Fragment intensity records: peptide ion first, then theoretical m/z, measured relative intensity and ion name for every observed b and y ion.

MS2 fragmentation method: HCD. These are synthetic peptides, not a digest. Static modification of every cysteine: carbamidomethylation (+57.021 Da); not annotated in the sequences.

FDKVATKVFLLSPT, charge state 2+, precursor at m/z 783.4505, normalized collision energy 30
120.07 20 y1
217.12 999 y2
263.10 20 b2
304.15 280 y3
391.20 60 b3
490.27 140 b4
561.30 60 b5
631.88 20 b11(2+)
652.40 30 y12(2+)
662.35 40 b6
675.40 50 b12(2+)
790.45 40 b7
889.51 40 b8
904.55 10 y8
1005.60 20 y9
1036.58 30 b9
1076.64 50 y10
1149.67 60 b10
1262.75 120 b11
1349.78 190 b12

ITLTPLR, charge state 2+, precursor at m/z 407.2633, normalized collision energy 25
175.12 40 y1
215.14 390 b2
350.72 10 y6(2+)
385.26 260 y3
429.27 20 b4
486.30 350 y4
599.39 999 y5
700.44 559 y6

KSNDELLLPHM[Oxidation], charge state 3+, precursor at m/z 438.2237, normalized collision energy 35
166.05 90 y1
200.59 30 y3(2+)
216.13 20 b2
257.13 30 y4(2+)
303.11 519 y2
330.18 40 b3
400.16 999 y3
445.20 180 b4
513.25 180 y4
574.25 270 b5
626.33 90 y5
687.33 260 b6
800.41 110 b7

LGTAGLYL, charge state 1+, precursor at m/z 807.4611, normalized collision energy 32
171.11 129 b2
272.16 306 b3
295.17 951 y2
343.20 274 b4
400.22 999 b5
408.25 48 y3
465.27 48 y4
513.30 451 b6
536.31 48 y5
637.36 32 y6
676.37 210 b7
694.38 64 y7

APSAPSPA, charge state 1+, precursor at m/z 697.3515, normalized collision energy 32
169.10 90 b2
187.11 999 y2
256.13 250 b3
274.14 110 y3
327.17 240 b4
371.19 589 y4
424.22 50 b5
442.23 110 y5
511.25 210 b6
608.30 10 b7
626.31 90 y7